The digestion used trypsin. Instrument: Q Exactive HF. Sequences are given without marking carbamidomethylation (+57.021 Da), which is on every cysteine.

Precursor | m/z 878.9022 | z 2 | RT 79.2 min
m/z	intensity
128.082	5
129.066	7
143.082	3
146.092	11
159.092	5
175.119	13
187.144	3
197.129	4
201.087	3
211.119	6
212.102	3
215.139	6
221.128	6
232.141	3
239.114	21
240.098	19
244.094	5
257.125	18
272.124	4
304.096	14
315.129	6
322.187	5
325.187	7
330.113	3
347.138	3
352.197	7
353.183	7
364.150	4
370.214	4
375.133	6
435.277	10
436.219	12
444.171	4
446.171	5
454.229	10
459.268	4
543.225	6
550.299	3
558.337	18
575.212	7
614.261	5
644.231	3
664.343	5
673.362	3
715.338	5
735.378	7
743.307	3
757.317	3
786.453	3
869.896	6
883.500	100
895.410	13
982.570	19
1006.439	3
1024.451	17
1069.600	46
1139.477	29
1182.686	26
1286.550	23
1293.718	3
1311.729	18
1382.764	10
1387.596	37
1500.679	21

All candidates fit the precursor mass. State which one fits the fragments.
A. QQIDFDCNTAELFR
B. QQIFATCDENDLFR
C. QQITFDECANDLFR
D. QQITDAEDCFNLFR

Option C.

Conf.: 0.99
Ion assignments: 175.119 [y1]; 187.144 [internal-IT-CO]; 197.129 [internal-IT-H2O]; 215.139 [internal-IT]; 239.114 [b2-H2O]; 240.098 [b2-NH3]; 257.125 [b2]; 322.187 [y2]; 352.197 [b3-H2O]; 353.183 [b3-NH3]; 364.150 [internal-TFD]; 454.229 [b4-NH3]; 550.299 [y4]; 664.343 [y5]; 715.338 [b6-H2O]; 735.378 [y6]; 869.896 [parent-H2O^2]; 895.410 [y7]; 1006.439 [y8-H2O]; 1024.451 [y8]; 1139.477 [y9]; 1286.550 [y10]; 1387.596 [y11]; 1500.679 [y12]
Further peaks fit a co-eluting peptide: MGDAAELSVPLDVQVGR, charge 2, m/z 878.95; its peaks: 232.141 [y2]; 304.096 [b3]; 375.133 [b4]; 446.171 [b5]; 459.268 [y4]; 558.337 [y5]; 575.212 [b6]; 673.362 [y6]; 883.500 [y8]; 982.570 [y9]; 1069.600 [y10]; 1182.686 [y11]; 1311.729 [y12]; 1382.764 [y13]